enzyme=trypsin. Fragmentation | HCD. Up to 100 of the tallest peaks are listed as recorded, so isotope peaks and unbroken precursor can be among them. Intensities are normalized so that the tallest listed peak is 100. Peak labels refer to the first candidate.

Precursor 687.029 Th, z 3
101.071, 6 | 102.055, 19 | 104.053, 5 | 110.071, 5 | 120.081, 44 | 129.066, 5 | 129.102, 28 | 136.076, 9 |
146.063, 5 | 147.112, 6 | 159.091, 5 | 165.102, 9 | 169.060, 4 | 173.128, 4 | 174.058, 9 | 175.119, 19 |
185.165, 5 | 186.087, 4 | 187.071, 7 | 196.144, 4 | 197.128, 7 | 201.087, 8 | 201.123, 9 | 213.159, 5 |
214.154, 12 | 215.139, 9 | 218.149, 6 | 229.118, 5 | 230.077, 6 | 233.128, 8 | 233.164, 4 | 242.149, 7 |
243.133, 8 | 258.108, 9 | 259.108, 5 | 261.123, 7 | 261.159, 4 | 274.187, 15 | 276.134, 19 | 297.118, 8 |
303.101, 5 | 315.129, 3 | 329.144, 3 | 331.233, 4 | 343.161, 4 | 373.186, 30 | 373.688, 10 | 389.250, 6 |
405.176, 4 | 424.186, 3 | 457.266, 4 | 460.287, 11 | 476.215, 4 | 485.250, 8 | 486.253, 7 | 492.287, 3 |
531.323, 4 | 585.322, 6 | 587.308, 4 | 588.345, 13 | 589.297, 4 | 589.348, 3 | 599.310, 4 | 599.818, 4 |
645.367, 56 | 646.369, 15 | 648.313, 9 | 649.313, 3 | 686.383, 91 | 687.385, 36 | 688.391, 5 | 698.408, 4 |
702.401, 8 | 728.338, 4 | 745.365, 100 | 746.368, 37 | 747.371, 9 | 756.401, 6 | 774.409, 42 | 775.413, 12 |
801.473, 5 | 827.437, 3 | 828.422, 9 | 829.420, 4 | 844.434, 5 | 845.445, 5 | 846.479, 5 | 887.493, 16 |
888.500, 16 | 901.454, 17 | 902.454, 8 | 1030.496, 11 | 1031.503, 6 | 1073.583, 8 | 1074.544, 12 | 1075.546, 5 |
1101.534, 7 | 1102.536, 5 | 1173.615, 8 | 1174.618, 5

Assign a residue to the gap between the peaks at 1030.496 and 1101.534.
A difference of 71.038 is observed; it matches alanine (A), residue mass 71.037.

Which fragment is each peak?
175.119 y1; 485.250 y3; 648.313 y4; 745.365 y5; 373.186 y5^2; 844.434 y6; 901.454 y7; 1030.496 y8; 1101.534 y9; 242.149 b2; 845.445 b7; 728.338 y5-NH3; 827.437 b7-H2O; 828.422 b7-NH3; 599.310 b11-H2O^2; 101.071 a1; 214.154 a2; 258.108 AEG internal; 329.144 VND internal; 343.161 NDL internal; 424.186 PYY internal; 102.055 imm(E); 120.081 imm(F); 136.076 imm(Y); 373.688 y5^2 isotope; 599.818 b11-H2O^2 isotope; 649.313 y4 isotope; 746.368 y5 isotope; 747.371 y5 2nd isotope; 829.420 b7-NH3 isotope; 902.454 y7 isotope; 1031.503 y8 isotope; 1102.536 y9 isotope

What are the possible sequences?
QIFKVNDLAEGVPYYFR
Certainty: near certain, 99%
Other contenders: -

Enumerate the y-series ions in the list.
y1, y3, y4, y5, y6, y7, y8 and y9.